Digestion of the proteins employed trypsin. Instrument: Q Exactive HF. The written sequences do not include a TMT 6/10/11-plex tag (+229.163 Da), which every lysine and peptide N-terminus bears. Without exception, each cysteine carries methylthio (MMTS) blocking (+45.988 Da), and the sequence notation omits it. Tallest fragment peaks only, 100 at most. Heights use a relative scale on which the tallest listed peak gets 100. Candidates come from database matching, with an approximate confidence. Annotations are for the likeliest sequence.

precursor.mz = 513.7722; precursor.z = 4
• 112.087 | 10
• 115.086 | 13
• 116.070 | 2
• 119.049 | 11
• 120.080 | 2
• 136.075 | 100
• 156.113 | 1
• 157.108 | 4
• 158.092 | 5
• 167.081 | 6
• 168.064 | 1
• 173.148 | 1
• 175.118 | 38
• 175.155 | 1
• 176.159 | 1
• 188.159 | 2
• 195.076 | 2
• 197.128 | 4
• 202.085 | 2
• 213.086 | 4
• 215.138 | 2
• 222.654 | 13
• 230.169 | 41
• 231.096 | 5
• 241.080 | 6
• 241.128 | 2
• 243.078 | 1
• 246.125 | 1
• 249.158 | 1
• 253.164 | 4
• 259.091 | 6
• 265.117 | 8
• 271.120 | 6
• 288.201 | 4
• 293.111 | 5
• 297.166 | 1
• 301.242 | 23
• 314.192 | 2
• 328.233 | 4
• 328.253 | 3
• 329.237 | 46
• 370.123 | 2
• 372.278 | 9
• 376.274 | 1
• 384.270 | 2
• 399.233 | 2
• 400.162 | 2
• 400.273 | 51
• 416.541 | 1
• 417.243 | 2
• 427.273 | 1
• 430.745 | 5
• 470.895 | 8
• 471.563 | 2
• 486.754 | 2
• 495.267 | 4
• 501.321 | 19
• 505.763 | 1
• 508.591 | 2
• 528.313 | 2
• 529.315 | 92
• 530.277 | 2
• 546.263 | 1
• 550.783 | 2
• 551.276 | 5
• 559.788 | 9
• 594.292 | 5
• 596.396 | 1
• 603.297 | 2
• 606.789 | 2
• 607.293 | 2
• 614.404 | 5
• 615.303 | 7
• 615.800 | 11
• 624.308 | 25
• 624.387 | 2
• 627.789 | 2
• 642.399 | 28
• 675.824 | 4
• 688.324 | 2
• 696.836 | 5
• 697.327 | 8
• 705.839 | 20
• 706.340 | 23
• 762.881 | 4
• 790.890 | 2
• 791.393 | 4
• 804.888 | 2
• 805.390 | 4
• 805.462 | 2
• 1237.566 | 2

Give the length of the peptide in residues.
Residue count: 14.

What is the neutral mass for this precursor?
With 1.00728 as the proton mass, (m/z − 1.00728) × 4 = 2051.060 Da.

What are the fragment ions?
112.087 is immonium R-NH3 | 136.075 is immonium Y | 157.108 is y1-H2O | 158.092 is y1-NH3 | 175.118 is y1 | 222.654 is y3++ | 230.169 is intact tag | 231.096 is internal EE-CO | 241.080 is internal EE-H2O | 259.091 is internal EE | 265.117 is internal YE-CO | 293.111 is internal YE | 301.242 is a1 | 314.192 is y2-NH3 | 329.237 is b1 | 372.278 is a2 | 399.233 is internal REL | 400.273 is b2 | 416.541 is y9+++ | 427.273 is y3-NH3 | 430.745 is y6++ | 470.895 is y10+++ | 486.754 is y7-NH3++ | 495.267 is y7++ | 501.321 is a3 | 508.591 is y11+++ | 529.315 is b3 | 550.783 is y8-H2O++ | 551.276 is y8-NH3++ | 559.788 is y8++ | 614.404 is a4 | 615.303 is y9-H2O++ | 615.800 is y9-NH3++ | 624.308 is y9++ | 624.387 is b4-H2O | 642.399 is b4 | 696.836 is y10-H2O++ | 697.327 is y10-NH3++ | 705.839 is y10++ | 706.340 is y10++ isotope | 804.888 is b11++ | 805.462 is b5

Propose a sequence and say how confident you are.
1. VAELYEEEMRELRR (very strong)

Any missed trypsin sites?
The count is 2, after R10 and R13.